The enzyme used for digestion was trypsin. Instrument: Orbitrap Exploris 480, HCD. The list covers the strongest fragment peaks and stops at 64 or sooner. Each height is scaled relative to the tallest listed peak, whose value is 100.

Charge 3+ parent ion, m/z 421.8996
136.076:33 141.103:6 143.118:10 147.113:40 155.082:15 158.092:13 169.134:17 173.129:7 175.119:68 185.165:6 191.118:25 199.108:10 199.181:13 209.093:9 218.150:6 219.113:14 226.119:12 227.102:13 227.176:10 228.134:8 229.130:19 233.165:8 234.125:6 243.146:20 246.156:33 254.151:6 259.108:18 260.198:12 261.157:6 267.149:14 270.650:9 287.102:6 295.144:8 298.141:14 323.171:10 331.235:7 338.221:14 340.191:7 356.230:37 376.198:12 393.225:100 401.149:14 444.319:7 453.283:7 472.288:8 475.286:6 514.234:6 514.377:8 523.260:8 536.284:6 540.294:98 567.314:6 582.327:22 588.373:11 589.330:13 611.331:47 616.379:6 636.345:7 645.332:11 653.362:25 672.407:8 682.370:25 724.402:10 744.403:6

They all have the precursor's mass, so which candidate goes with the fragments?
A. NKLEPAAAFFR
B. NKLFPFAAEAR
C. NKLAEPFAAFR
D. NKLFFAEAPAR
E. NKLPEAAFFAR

Option E, NKLPEAAFFAR. The b and y ions that match come to 10 for A, 4 for B, 6 for C, 4 for D and 13 for E.

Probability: 0.99
Ions assigned: 158.09 -> y1-NH3; 175.12 -> y1; 191.12 -> internal-AF-CO; 199.11 -> internal-PE-CO; 209.09 -> internal-PE-H2O; 219.11 -> internal-AF; 226.12 -> b2-NH3; 227.10 -> internal-PE; 229.13 -> y2-NH3; 243.15 -> b2; 246.16 -> y2; 267.15 -> internal-FF-CO; 270.65 -> y4²⁺; 295.14 -> internal-FF; 298.14 -> internal-PEA; 338.22 -> b3-H2O; 356.23 -> b3; 376.20 -> y3-NH3; 393.23 -> y3; 453.28 -> b4; 536.28 -> b10-H2O²⁺; 540.29 -> y4; 582.33 -> b5; 611.33 -> y5; 653.36 -> b6; 682.37 -> y6; 724.40 -> b7